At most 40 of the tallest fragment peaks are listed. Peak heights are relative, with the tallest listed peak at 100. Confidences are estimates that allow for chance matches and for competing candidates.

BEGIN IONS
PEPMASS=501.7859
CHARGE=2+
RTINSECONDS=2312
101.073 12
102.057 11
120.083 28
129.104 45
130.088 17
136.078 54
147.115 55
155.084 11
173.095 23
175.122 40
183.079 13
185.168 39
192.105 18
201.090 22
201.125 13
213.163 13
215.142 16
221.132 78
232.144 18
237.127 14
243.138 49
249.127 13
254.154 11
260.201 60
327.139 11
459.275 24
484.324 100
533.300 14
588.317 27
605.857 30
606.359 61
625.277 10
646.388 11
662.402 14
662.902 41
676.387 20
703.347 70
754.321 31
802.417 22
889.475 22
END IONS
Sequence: IDQLTDGIK [99%]
Calculated mass: 1001.5393 Da
Explained intensity: 21%
Source protein: Glutamate-1-semialdehyde 2,1-aminomutase (hemL, A0A1D2KDS5)
Protein's organism: Brochothrix thermosphacta
Precursor neutral mass: 1001.557 Da
Marked peaks: 101.073 imm(Q), 129.104 y1-H2O, 130.088 y1-NH3, 147.115 y1, 201.125 a2, 260.201 y2, 533.300 y5, 646.388 y6, 889.475 y8

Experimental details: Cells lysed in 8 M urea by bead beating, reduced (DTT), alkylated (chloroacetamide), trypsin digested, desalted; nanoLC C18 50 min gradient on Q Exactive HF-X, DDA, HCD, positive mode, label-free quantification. Experimental condition: material: bacterial cells; medium: meat simulation medium; time: exponential growth phase. The protein sample was treated with trypsin for digestion. Precursors were fragmented using HCD; instrument: Q Exactive HF-X.